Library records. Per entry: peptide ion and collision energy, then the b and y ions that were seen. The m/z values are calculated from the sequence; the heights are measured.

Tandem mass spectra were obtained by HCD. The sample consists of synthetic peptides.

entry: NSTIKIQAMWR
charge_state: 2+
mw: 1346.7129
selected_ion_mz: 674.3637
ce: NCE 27
masses: [175.119,202.082,303.130,361.198,416.214,466.760,492.239,523.302,563.276,573.826,617.342,657.393,691.334,785.452,804.419,932.513,987.529,1045.598,1146.645,1173.609]
heights: [15,25,23,11,13,13,6,24,24,43,30,21,76,5,89,100,11,35,6,5]
ion: ["y1","b2","b3","y2","b4","y7++","y3","y8++","y4","y9++","y10++","b6","y5","b7","y6","y7","b9","y8","y9","b10"]

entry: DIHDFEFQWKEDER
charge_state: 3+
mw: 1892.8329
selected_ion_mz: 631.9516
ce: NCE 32
masses: [175.119,304.162,338.667,366.177,419.188,431.706,481.204,548.231,569.270,628.273,676.326,707.325,757.315,764.839,795.847,833.368,862.405,904.384,990.464,1032.442,1137.532,1413.643]
heights: [19,100,5,26,10,9,16,37,15,10,45,19,27,39,4,26,51,11,12,11,9,4]
ion: ["y1","y2","y5++","b3","y3","y6++","b4","y4","y8++","b5","y5","y10++","b6","y11++","b12++","y12++","y6","b7","y7","b8","y8","y10"]

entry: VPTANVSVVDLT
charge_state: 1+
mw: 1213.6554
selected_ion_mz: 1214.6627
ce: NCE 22
masses: [369.213,483.256,582.325,669.357,768.425,846.457,867.493,917.494,982.520,1095.604,1115.594]
heights: [2,16,37,16,53,4,65,3,63,100,5]
ion: ["b4","b5","b6","b7","b8","y8","b9","y9","b10","b11","y11"]

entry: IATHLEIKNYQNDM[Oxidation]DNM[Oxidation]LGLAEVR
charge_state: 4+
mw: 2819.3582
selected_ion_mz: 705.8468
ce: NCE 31
masses: [175.119,185.128,274.187,286.176,294.179,403.230,423.235,452.750,453.774,474.267,510.795,514.263,536.319,587.351,592.327,601.617,639.632,644.373,656.356,665.362,688.644,713.378,757.457,770.891,778.446,844.409,901.923,904.492,906.541,958.944,1020.584,1032.462,1183.647,1311.706]
heights: [8,5,24,2,2,8,7,1,1,36,1,3,6,21,3,1,1,100,3,12,11,2,27,6,9,3,6,4,2,10,2,2,1,1]
ion: ["y1","b2","y2","b3","y5++","y3","b4","y8++","b8++","y4","b9++","b13+++","b5","y5","b10++","b15+++","b16+++","y6","b11++","b6","b17+++","b12++","y7","b13++","b7","b14++","b15++","y8","b8","b16++","b9","b17++","b10","b11"]

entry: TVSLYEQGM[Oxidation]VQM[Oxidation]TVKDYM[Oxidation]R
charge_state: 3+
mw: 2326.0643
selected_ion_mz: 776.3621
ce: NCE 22
masses: [201.123,288.155,401.239,485.218,564.303,651.813,693.345,725.330,753.841,817.870,882.392,963.923,1020.465,1063.981]
heights: [70,27,7,9,11,9,7,10,57,53,70,100,22,100]
ion: ["b2","b3","b4","y3","b5","y10++","b6","y11++","y12++","y13++","y14++","y15++","y16++","y17++"]

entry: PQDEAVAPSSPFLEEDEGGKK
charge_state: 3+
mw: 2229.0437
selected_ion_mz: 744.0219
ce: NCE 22
masses: [147.113,226.119,275.208,332.229,341.146,381.685,389.251,446.206,470.188,502.748,518.293,541.225,624.809,633.320,640.294,668.325,711.331,760.367,762.363,795.886,845.420,880.939,891.405,895.416,945.460,982.448,1002.973,1004.490,1067.003,1151.558,1226.569,1248.611,1335.643,1339.653,1422.675,1519.728]
heights: [8,75,1,1,28,2,5,4,27,6,16,28,84,6,53,19,71,100,13,68,29,21,20,5,10,14,49,15,5,5,4,15,2,1,2,4]
ion: ["y1","b2","y2","y3","b3","y7++","y4","y8++","b4","y9++","y5","b5","y11++","y6","b6","y12++","b7","y14++","y7","y15++","y16++","y17++","y8","b9","y18++","b10","y19++","y9","y20++","y10","b12","y11","y12","b13","y13","y14"]